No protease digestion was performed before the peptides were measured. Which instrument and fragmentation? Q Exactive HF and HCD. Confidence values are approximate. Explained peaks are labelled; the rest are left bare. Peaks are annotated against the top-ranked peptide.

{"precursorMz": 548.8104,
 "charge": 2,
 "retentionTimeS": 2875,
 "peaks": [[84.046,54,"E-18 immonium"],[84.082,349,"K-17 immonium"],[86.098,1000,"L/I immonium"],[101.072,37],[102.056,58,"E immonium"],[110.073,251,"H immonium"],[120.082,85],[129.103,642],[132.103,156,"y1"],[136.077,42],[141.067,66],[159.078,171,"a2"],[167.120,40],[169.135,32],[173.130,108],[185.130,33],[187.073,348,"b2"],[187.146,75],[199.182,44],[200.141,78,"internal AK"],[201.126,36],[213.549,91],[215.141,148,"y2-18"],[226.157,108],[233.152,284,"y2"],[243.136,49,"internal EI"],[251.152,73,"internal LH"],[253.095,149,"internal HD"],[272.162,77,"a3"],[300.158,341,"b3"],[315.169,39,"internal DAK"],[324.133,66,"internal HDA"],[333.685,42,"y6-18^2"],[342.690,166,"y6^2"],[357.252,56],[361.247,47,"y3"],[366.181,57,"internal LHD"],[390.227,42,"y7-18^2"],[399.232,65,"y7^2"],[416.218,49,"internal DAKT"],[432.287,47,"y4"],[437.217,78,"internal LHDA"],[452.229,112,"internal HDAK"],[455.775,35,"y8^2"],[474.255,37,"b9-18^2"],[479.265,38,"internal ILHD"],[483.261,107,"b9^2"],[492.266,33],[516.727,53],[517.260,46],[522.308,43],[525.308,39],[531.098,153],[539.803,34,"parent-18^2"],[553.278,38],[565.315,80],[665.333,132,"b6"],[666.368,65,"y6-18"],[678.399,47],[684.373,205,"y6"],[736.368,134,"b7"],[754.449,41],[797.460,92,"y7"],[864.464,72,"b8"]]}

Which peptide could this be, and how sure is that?
GEILHDAKTL (confidence 99%)